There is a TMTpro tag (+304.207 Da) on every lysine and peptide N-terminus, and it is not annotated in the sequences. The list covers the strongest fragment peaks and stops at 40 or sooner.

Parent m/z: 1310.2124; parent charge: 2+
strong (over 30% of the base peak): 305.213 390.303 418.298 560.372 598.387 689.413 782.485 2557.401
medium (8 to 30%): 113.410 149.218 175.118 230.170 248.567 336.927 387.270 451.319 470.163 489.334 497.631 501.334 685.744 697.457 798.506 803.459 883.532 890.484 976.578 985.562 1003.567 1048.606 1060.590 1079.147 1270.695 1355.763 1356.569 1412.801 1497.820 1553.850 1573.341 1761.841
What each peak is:
175.118	y1
387.270	y3
782.485	y7
883.532	y8
1355.763	y12
418.298	b1
489.334	b2
560.372	b3
689.413	b4
803.459	b5
890.484	b6
1003.567	b7
1060.590	b8
985.562	b7-H2O
390.303	a1
305.213	intact tag
Peptide matches:
1. IAAENSIGM(+15.99)GPFVETPNALVIR 0.99
Mods: oxidation on M9; Precursor mass error: +1.5 ppm; Bonds covered: 13 of 21; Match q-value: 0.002; Protein's organism: Mus musculus; Measured neutral mass: 2618.410 Da

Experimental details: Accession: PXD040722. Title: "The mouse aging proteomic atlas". Species: Mus musculus. The sample: strain: C57BL/6J; genotype: wild type; mixed in run: ages 6, 15, 24 and 30 months. Peptides were generated by digestion with trypsin. The peptides were measured on Orbitrap Fusion Lumos.